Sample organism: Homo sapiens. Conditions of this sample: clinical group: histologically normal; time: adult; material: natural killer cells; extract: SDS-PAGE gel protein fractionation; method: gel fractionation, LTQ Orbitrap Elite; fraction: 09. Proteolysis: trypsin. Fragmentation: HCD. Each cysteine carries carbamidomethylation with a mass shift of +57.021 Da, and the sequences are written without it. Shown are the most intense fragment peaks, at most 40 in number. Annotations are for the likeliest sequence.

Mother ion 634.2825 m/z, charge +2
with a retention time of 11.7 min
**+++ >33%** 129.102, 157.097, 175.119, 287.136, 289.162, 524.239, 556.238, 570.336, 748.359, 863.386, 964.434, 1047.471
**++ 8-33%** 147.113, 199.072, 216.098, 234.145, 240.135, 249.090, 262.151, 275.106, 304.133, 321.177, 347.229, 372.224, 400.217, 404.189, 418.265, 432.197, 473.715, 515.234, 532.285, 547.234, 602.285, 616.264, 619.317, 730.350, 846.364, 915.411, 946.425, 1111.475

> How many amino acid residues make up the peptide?
Residue count: 11.

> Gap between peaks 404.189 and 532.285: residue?
Measured gap 128.096 versus residue mass 128.095: a match to lysine (K).

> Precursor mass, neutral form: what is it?
M = (m/z − 1.00728) × 2 = 1266.550 Da.

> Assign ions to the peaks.
175.12 = y1, 289.16 = y2, 404.19 = y3, 532.29 = y4, 619.32 = y5, 748.36 = y6, 863.39 = y7, 432.20 = y7++, 964.43 = y8, 1111.48 = y9, 556.24 = y9++, 157.10 = b2, 304.13 = b3, 602.29 = y5-NH3, 730.35 = y6-H2O, 946.43 = y8-H2O, 473.72 = y8-H2O++, 1047.47 = y9-CH4SO, 524.24 = y9-CH4SO++, 240.14 = b3-CH4SO, 846.36 = b8-H2O, 915.41 = b9-CH4SO, 129.10 = a2, 249.09 = int(M[Oxidation]T)

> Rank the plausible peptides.
#1 GVM[Oxidation]TDESKDNR (confident)

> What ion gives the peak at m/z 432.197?
The peak at m/z 432.197 is y7++: the last 7 residues (DESKDNR), charge 2+.